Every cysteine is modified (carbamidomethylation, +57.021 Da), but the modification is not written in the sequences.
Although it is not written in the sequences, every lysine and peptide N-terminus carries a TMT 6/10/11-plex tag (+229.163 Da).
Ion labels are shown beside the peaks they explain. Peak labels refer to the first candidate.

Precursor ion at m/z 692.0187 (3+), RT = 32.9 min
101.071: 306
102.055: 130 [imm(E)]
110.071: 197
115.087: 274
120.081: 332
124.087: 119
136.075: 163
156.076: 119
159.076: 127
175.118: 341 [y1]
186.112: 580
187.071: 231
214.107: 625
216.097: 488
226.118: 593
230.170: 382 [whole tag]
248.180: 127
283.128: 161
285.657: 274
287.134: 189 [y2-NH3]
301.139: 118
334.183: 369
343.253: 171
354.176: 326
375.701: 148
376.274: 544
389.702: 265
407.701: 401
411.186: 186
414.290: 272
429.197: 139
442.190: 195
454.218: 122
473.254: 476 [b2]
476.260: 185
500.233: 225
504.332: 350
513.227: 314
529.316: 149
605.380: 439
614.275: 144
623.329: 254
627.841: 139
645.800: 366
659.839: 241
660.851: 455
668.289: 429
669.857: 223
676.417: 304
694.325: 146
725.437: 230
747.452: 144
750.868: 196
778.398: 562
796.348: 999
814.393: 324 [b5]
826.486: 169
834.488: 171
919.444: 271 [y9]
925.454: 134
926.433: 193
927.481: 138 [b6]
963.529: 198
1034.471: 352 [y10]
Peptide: ENPPM(+15.99)LLDGGTGTEIER
Posterior probability: 90%
Alternative assignments: none close
Calculated monoisotopic mass: 2073.0251 Da; Protein: Homocysteine S-methyltransferase family protein (DQK91_19640, A0A6P1ZD00); Protein positions: 17-33; Species: Oceanidesulfovibrio marinus

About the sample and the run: The sample derives from Oceanidesulfovibrio marinus. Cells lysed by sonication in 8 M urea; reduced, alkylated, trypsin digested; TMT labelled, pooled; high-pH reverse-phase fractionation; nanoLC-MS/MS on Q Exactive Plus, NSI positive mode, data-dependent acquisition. Sample conditions: run type: fraction series; strain: CS1; material: cells. enzyme=trypsin. Acquisition: HCD on Q Exactive Plus.